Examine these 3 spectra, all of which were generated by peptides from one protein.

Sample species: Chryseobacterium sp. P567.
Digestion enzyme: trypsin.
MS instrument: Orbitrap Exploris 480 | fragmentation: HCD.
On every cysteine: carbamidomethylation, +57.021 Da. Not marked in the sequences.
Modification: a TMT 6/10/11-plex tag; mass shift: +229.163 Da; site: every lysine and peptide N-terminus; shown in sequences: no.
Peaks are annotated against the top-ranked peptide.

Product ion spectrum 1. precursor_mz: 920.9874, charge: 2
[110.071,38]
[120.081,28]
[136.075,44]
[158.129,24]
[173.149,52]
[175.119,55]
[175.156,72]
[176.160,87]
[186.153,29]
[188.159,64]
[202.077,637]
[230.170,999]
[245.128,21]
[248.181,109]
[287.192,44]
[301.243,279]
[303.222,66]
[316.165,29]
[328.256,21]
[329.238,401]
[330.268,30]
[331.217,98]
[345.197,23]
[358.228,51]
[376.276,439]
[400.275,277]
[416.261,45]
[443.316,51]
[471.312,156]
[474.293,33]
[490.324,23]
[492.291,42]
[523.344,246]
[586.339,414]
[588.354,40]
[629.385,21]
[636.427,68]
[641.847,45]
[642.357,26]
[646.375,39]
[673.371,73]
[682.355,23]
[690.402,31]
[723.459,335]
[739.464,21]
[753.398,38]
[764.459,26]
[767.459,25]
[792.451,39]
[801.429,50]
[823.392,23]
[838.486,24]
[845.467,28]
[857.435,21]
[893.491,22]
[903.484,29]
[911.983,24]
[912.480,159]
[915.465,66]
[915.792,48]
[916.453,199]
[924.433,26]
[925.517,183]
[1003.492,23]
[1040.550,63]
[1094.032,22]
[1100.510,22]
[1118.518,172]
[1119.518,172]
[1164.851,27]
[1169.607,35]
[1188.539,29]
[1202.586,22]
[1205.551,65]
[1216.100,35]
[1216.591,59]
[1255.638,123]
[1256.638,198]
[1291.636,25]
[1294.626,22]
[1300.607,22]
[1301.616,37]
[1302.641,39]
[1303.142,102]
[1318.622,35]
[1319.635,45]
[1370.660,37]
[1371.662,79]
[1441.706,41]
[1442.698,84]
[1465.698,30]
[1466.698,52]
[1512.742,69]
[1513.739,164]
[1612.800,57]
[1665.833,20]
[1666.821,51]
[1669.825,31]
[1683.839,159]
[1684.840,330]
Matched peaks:
* 376.276 = y1 +K
* 523.344 = y2 +F
* 636.427 = y3 +L
* 723.459 = y4 +S
* 838.486 = y5 +D
* 925.517 = y6 +S
* 1040.550 = y7 +D
* 1255.638 = y9 +SQ
* 1370.660 = y10 +N[Deamidated]
* 1441.706 = y11 +A
* 1512.742 = y12 +A
* 329.238 = b1 +V
* 400.275 = b2 +A
* 471.312 = b3 +A
* 586.339 = b4 +N[Deamidated]
* 673.371 = b5 +S
* 801.429 = b6 +Q
* 916.453 = b7 +D
* 1003.492 = b8 +S
* 1118.518 = b9 +D
* 1205.551 = b10 +S
* 1318.622 = b11 +L
* 1465.698 = b12 +F
* 1100.510 = b9-H2O
* 1301.616 = b11-NH3
* 301.243 = a1
* 443.316 = a3
* 911.983 = parent-H2O++
* 912.480 = parent-NH3++
* 120.081 = immonium F
* 230.170 = whole tag
* 1119.518 = b9 isotope
* 1319.635 = b11 isotope
* 1466.698 = b12 isotope
Proposed sequence: VAAN[Deamidated]SQDSDSLFK (prob. 0.99)

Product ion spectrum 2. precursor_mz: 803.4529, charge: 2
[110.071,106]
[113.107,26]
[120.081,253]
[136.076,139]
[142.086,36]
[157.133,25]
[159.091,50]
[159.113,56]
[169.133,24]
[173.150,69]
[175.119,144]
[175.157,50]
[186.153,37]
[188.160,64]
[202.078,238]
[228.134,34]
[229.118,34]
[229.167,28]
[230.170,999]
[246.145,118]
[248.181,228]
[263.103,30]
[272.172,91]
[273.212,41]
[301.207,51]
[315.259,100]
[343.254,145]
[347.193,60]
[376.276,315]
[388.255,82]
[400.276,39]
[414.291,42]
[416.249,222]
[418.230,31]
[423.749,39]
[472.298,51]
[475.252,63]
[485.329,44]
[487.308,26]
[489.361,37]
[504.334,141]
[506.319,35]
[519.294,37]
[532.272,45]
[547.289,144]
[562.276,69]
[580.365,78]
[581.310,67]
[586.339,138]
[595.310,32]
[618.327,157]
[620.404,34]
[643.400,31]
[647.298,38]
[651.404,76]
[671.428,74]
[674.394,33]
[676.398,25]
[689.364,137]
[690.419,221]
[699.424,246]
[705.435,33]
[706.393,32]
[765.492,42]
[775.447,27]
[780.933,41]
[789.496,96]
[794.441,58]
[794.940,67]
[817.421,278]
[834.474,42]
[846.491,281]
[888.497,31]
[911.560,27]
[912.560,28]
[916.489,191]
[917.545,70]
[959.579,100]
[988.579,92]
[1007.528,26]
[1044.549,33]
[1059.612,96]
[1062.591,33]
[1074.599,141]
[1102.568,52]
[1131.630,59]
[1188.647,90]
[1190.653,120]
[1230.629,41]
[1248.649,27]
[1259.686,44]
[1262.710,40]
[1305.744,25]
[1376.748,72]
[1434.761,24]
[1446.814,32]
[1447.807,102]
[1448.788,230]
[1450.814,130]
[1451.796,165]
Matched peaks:
* 376.276 = y1 +K
* 504.334 = y2 +Q
* 690.419 = y3 +W
* 917.545 = y5 +QV
* 988.579 = y6 +A
* 1059.612 = y7 +A
* 1190.653 = y8 +M
* 416.249 = b1 +W
* 547.289 = b2 +M
* 618.327 = b3 +A
* 689.364 = b4 +A
* 817.421 = b5 +Q
* 916.489 = b6 +V
* 1102.568 = b7 +W
* 1230.629 = b8 +Q
* 487.308 = y2-NH3
* 388.255 = a1
* 519.294 = a2
* 888.497 = a6
* 794.441 = parent-H2O++
* 794.940 = parent-NH3++
* 159.091 = immonium W
* 230.170 = whole tag
Proposed sequence: WMAAQVWQK (prob. 0.99)

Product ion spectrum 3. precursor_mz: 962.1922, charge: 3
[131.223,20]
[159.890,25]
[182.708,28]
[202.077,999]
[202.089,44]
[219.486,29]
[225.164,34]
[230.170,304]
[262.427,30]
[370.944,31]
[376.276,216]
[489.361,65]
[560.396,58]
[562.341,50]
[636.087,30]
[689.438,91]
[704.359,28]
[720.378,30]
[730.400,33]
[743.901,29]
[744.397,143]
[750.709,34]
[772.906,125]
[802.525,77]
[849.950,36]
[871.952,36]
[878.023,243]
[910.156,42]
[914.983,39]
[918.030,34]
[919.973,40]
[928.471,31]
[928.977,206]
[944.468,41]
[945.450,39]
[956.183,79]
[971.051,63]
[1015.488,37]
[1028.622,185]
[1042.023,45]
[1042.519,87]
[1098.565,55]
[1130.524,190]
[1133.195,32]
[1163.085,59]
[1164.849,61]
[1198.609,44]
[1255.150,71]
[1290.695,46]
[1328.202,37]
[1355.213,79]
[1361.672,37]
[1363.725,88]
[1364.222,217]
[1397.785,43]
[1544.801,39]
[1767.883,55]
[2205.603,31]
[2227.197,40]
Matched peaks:
* 376.276 = y1 +K
* 489.361 = y2 +L
* 560.396 = y3 +A
* 689.438 = y4 +E
* 802.525 = y5 +I
* 1028.622 = y7 +PE
* 1397.785 = y11
* 878.023 = y12++ +K
* 971.051 = y14++ +AD
* 944.468 = b9
* 1015.488 = b10 +A
* 1130.524 = b11 +D
* 1544.801 = b13 +KG
* 772.906 = b13++
* 871.952 = b15++ +PT
* 928.977 = b16++ +N
* 1042.023 = b18++ +PE
* 1098.565 = b19++ +I
* 1163.085 = b20++ +E
* 1198.609 = b21++ +A
* 1255.150 = b22++ +L
* 1290.695 = y22-H2O++
* 919.973 = b16-H2O++
* 956.183 = parent-H2O+++
* 230.170 = whole tag
* 1042.519 = b18++ isotope
Proposed sequence: GGGGASQAEADKGPTNPEIEALK (prob. 0.99)

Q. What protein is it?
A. Tetratricopeptide repeat protein (EU348_01945, A0A411DI06, Chryseobacterium indologenes).

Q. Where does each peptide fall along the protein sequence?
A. WMAAQVWQK (213-221), GGGGASQAEADKGPTNPEIEALK (397-419), VAANSQDSDSLFK (422-434).

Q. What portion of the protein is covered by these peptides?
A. A total of 45 of 550 residues (8%).